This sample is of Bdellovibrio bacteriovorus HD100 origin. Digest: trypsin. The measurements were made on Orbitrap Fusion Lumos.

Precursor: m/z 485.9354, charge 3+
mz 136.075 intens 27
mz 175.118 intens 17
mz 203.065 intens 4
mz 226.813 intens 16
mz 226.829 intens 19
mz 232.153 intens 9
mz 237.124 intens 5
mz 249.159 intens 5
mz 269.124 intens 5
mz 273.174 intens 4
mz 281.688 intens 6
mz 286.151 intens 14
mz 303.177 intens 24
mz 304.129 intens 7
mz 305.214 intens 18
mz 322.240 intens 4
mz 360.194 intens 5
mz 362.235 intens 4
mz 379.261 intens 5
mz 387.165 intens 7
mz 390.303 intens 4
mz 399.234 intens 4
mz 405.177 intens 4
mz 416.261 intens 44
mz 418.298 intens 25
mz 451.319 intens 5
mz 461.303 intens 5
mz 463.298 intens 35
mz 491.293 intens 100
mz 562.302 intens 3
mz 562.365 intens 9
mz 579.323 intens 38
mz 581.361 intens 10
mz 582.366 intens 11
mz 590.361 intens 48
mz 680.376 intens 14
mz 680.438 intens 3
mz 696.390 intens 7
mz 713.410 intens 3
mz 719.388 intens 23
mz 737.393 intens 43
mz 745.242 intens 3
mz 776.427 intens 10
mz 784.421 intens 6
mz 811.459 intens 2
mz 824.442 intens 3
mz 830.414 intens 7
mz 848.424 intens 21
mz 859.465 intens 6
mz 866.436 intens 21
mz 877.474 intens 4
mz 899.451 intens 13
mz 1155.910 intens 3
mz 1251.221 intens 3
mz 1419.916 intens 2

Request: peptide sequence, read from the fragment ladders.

Neutral mass 1454.784 Da (precursor m/z 485.9354, 3+).

For the y series, read from the C-terminus and start from water plus a proton (19.018):
y1 175.118: +156.100 = R
y2 303.177: +128.059 = Q
y3 416.261: +113.084 = L/I
y4 579.323: +163.062 = Y
y5 680.376: +101.053 = T
y6 737.393: +57.017 = G
y7 866.436: +129.043 = E
The gap from the last y ion to the whole peptide (MH+) is 589.36, which corresponds to a gap that fits E + R, or V + W, after taking off the terminal +304.21 (order open)

From a start of one proton (1.007), the b ions read from the N-terminal end:
b1 491.293: +490.286 = W with the terminal +304.21
b2 590.361: +99.068 = V
b 776.427: +186.066 = a gap that fits W, or A + D, or E + G (order open)
b 877.474: +101.047 = T

The assignment is [+304.2071]-WVEGTYIQR, and calculation gives its mass as 1454.784 Da. Caveat: nothing in these steps tells L from I.

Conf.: confident, 99%
Assignments: imm(Y) = 136.075, y1 = 175.118, y2-NH3 = 286.151, y2 = 303.177, intact tag = 305.214, y6-H2O++ = 360.194, y3-NH3 = 399.234, y3 = 416.261, a1 = 463.298, b1 = 491.293, y4-NH3 = 562.302, a2 = 562.365, y4 = 579.323, b2 = 590.361, y5 = 680.376, y6-H2O = 719.388, y6 = 737.393, b4 = 776.427, y7-H2O = 848.424, b5-H2O = 859.465, y7 = 866.436, b5 = 877.474